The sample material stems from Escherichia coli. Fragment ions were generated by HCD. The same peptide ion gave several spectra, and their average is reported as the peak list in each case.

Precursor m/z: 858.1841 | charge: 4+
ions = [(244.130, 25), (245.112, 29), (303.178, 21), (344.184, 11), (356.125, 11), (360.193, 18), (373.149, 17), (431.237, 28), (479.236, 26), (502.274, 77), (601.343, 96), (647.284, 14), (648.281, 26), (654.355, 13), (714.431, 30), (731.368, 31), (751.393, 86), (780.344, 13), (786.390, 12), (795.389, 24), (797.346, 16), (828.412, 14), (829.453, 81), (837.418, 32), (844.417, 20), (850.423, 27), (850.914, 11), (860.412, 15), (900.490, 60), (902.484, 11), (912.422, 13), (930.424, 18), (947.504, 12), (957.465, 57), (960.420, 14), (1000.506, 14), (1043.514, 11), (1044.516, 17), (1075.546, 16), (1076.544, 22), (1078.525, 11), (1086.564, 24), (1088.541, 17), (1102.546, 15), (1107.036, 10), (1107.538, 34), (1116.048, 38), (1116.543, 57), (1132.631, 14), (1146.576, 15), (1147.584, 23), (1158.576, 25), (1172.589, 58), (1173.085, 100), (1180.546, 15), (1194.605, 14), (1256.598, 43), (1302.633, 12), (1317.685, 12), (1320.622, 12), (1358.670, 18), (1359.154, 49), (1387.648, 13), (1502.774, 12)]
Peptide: AGTVRDDAGSLGGYLNLTHTSSGLWADIVAQGAR 0.90
Mods: none
Explained intensity: 55%
Residues whose order the peaks leave open: A1-A8, G9-S10, G12-Y14, L15-T20, S21-G23, G32-R34
Ion assignments: 1173.085 = b24++ isotope, 601.343 = y6+, 829.453 = y8+, 502.274 = y5+, 900.490 = y9+, 1172.589 = b24++, 1116.543 = b23++ isotope, 1359.154 = b27++ isotope, 1256.598 = b25-H2O++, 1116.048 = b23++, 1107.538 = b23-NH3++, 714.431 = y7+, 431.237 = y4+, 1086.564 = y10+, 303.178 = y3+, 1358.670 = b27++, 930.424 = b10+, 373.149 = internal-WAD, 1000.506 = b20++, 912.422 = b10-H2O+, 1320.622 = b14+, 1302.633 = b14-H2O+, 786.390 = b8+, 1078.525 = b22-H2O++, 1043.514 = b11+, 1107.036 = b23-H2O++